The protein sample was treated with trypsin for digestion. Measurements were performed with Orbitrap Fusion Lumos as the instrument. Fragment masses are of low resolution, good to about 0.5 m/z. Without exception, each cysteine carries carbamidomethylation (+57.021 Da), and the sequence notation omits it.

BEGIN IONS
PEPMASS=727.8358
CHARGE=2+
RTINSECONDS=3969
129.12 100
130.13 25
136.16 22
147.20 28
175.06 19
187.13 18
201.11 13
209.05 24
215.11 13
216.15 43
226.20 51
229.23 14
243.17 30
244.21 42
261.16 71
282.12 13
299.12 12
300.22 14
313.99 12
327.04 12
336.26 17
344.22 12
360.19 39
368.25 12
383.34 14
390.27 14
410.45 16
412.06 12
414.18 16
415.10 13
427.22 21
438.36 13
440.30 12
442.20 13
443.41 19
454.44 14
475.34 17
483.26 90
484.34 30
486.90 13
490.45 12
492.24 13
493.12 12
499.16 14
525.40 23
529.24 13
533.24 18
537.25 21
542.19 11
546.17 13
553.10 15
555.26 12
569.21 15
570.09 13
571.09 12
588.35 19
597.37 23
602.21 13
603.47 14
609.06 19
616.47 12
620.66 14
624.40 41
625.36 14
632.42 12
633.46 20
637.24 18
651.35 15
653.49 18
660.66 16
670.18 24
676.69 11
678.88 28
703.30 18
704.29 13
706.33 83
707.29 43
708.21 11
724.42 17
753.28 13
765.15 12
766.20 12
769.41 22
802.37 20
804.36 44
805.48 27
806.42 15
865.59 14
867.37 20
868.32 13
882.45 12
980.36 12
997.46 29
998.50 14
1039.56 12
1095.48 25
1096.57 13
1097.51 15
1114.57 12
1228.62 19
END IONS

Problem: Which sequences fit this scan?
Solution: {"KNS(+79.97)DQVDLDVNK": "firm"}

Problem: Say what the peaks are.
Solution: 147.20 y1; 261.16 y2; 360.19 y3; 475.34 y4; 588.35 y5; 703.30 y6; 802.37 y7; 243.17 b2; 867.37 b7; 980.36 b8; 1095.48 b9; 129.12 y1-H2O; 1114.57 y10-H3PO4; 1228.62 y11-H3PO4; 226.20 b2-NH3; 427.22 b4-H3PO4; 555.26 b5-H3PO4; 769.41 b7-H3PO4; 882.45 b8-H3PO4; 997.46 b9-H3PO4; 215.11 a2; 678.88 prec-H3PO4++; 868.32 b7 isotope; 998.50 b9-H3PO4 isotope

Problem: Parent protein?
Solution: Probable transporter MCH4 (MCH4, Q08268), residues 54 to 65.

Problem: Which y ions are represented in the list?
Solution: y1, y2, y3, y4, y5, y6 and y7.